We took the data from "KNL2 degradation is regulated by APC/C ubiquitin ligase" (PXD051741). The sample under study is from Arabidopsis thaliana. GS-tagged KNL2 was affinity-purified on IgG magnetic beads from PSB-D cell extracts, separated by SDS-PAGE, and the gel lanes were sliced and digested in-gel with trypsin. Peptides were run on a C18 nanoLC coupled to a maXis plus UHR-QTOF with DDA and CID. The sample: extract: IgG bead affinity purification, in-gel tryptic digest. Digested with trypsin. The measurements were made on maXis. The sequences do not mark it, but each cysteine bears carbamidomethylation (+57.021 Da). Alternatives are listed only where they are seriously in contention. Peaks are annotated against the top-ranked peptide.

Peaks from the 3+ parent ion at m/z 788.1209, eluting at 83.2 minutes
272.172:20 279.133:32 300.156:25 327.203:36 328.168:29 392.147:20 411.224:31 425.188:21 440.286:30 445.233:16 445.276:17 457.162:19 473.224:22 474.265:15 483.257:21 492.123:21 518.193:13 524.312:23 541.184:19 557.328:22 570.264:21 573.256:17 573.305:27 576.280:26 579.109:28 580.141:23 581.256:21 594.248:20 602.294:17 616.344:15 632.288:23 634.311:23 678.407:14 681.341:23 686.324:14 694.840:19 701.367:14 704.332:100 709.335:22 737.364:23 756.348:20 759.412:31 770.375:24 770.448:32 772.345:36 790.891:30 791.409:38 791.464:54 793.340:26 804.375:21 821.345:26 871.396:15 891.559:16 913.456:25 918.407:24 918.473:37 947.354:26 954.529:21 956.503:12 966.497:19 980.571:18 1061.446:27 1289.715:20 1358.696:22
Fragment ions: 704.332 (y6) | 918.473 (y8) | 1358.696 (y12) | 327.203 (b3) | 440.286 (b4) | 891.559 (b8) | 686.324 (y6-H2O)
Best candidate: NLVLQPIILPMVLTIAQSQDR, fairly confident, 90%
Calculated monoisotopic mass: 2361.3454 Da | Error: -1.9 ppm | Intensity explained: 16% | Cleavages seen: 6 of 20 | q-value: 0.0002